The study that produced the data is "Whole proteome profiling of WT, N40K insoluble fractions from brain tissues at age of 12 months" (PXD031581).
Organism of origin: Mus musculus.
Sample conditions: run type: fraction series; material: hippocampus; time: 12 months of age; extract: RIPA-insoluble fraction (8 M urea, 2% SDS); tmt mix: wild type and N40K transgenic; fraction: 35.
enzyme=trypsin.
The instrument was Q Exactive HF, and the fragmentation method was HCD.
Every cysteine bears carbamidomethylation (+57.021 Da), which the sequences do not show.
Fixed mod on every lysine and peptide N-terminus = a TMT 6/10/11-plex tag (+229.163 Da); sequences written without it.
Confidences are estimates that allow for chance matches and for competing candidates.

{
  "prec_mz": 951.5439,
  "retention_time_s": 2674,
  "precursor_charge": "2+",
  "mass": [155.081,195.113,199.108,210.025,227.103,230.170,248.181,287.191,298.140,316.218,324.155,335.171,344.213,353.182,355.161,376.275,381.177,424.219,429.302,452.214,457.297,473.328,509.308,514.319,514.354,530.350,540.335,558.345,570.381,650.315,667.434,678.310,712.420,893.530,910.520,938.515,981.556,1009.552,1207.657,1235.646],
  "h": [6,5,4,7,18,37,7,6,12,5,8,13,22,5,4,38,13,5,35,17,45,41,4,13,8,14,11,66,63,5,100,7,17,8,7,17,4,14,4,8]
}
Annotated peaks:
155.08	int PG
195.11	int PP
199.11	int TP
227.10	int PE
230.17	whole tag
287.19	b1
298.14	int PEA
316.22	a2
324.16	int PEP
344.21	b2
353.18	int TPGP
355.16	int GPEA
376.28	y1
381.18	int PGPE
429.30	a3
452.21	int PGPEA
457.30	b3
473.33	y2
530.35	a4
540.34	b4-H2O
558.35	b4
570.38	y3
667.43	y4
712.42	b6
893.53	y6
910.52	a8
938.52	b8
981.56	a9
1009.55	b9
1207.66	a11
1235.65	b11
Best candidate: GGITPGPEAPEPPPK
Match probability: 99%
Formula: C81[13C]8H142N18[15N]2O25
Calculated monoisotopic mass: 1901.0664 Da
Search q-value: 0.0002
Protein match: Disks large-associated protein 4 (Dlgap4, B1AZP2)
Location: 624-638
Neutral mass: 1901.073 Da
Residues whose order the peaks leave open: P5-G6, P7-E8, P10-E11